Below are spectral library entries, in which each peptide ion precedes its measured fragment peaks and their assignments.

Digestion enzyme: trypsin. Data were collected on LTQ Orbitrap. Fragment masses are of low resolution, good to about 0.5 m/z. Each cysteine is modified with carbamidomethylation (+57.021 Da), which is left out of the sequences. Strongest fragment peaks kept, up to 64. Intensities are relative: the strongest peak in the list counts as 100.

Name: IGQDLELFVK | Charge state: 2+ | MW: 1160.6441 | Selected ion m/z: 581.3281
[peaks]
  246.2   8 y2
  272.3   8
  299.3   10 b3
  333.9   6
  385.4   9
  393.5   25 y3
  397.2   5 b4-NH3
  414.4   22 b4
  472.4   18
  487.4   41
  488.3   13
  496.5   42 y8^2
  506.4   26 y4
  509.4   5 b5-H2O
  518.2   5
  524.0   7
  525.0   6
  527.4   19 b5
  528.4   5 b5 13C
  539.7   15
  542.8   6
  543.4   12
  545.3   8
  546.1   7
  548.8   5
  554.2   12
  556.4   6
  557.7   8
  558.5   5
  562.5   12
  563.4   6
  564.9   5
  565.8   9
  566.8   8
  571.6   58
  572.6   100 precursor-H2O^2
  573.3   5
  574.2   7
  575.0   51
  575.7   13
  619.5   16
  635.5   38 y5
  656.5   9 b6
  672.3   5
  690.5   17
  720.5   12
  748.4   32 y6
  752.1   6
  769.5   17 b7
  777.5   11
  791.6   9
  803.5   5
  863.5   53 y7
  864.4   6 y7 13C
  888.5   5
  916.1   6
  916.8   12
  974.6   7 y8-NH3
  975.6   5 y8-NH3 13C
  991.7   15 y8
  997.8   5
  1015.0   5
  1015.6   30 b9
  1048.6   40 y9
How sure: 99%

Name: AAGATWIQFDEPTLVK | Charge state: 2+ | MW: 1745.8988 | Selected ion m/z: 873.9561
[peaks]
  359.4   6 y3
  372.3   5 b5
  385.5   5
  540.4   16 b6-H2O or y5-NH3
  557.5   47 y5
  558.4   15
  591.1   5
  653.5   25 b7-H2O
  654.4   8 b7-H2O 13C
  665.0   48
  666.0   8
  671.4   17 b7
  672.2   6 b7 13C
  686.4   30 y6
  732.5   7
  738.7   30
  739.5   5
  742.2   7
  743.2   6
  781.4   10 b8-H2O
  782.3   8
  799.6   14 b8
  800.7   8 b8 13C
  801.6   27 y7
  802.7   7 y7 13C
  803.4   7
  856.2   16
  857.2   6
  865.2   100 precursor-H2O^2
  866.0   34
  928.6   5 b9-H2O
  946.1   17
  947.0   11
  948.0   10
  948.6   25 y8
  949.6   8 y8 13C
  1016.6   7
  1021.8   5
  1058.8   6
  1059.7   5
  1061.6   24 b10
  1062.5   7 b10 13C
  1076.6   58 y9
  1077.8   27 y9 13C
  1156.7   15
  1172.4   9
  1178.8   5
  1189.7   36 y10
  1190.6   46 b11
  1191.7   16 b11 13C
  1264.9   8
  1327.7   10
  1328.6   29
  1363.9   6
  1375.8   12 y11
  1376.7   15
  1476.8   14 y12
  1477.8   8 y12 13C
  1484.1   6
  1501.7   18 b14
  1502.8   12 b14 13C
  1582.9   10 b15-H2O
  1600.8   37 b15
  1601.9   16 b15 13C
How sure: 99%

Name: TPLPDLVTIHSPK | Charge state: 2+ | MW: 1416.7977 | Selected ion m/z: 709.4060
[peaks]
  288.4   6
  312.3   18 b3
  331.4   5 y3
  410.6   4
  448.1   6
  517.4   6
  524.5   4 b5
  531.0   4
  545.4   6
  554.1   39 y10^2
  559.7   3
  574.4   5
  585.9   67
  610.3   49 y11^2
  611.1   5
  615.5   5
  617.6   3
  631.5   4
  637.3   4 b6
  647.8   4
  649.0   5
  652.5   5
  658.9   7
  664.5   7 y6-H2O
  677.3   5
  678.2   6
  682.5   6 y6
  686.9   6
  687.7   10
  688.9   6
  691.0   3
  691.7   16
  692.8   6
  694.3   11
  695.3   6
  697.3   7
  699.8   57
  700.5   100 precursor-H2O^2
  701.5   4
  702.9   18
  704.1   3
  714.7   3
  731.0   4
  781.4   6
  782.2   5
  819.5   5 b8-H2O
  842.5   6
  894.5   9 y8
  900.7   5
  924.4   4
  945.2   5
  1017.4   3
  1087.7   9 b10
  1088.9   5 b10 13C
  1106.8   56 y10
  1107.8   7 y10 13C
  1111.6   4
  1128.5   4
  1156.8   5 b11-H2O
  1161.6   3
  1170.8   6
  1174.9   7 b11
  1203.6   4
  1242.9   9
How sure: 99%

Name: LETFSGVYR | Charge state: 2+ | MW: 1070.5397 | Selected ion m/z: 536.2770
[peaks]
  215.3   2 a2
  233.6   1
  243.2   5 b2
  269.2   1
  281.2   17
  299.2   4
  338.4   2 y2
  344.4   1
  385.3   9
  390.3   1
  405.3   1
  406.6   3
  450.4   1
  451.3   1
  466.5   3
  470.2   1
  475.0   1
  479.1   2
  482.4   4
  487.9   1
  489.4   1
  491.4   2 b4
  494.3   5 y4
  496.0   2
  497.4   4
  502.7   2
  503.3   11
  504.5   5
  509.2   2
  513.5   2
  514.3   2
  515.3   1
  517.5   7
  518.4   11
  519.1   26
  520.7   2
  527.2   100 precursor-H2O^2
  528.0   11
  529.7   6
  530.5   5
  556.5   2
  573.2   2
  575.5   2
  578.3   1
  581.5   4 y5
  591.3   1
  639.7   4
  640.7   3
  644.5   2
  670.5   2
  683.4   3
  687.5   2
  688.3   10
  695.3   1
  698.7   2
  716.2   2
  728.5   3 y6
  734.4   1
  782.5   2
  806.5   1
  828.9   2
  829.5   22 y7
  842.4   1
  843.4   2
How sure: 98%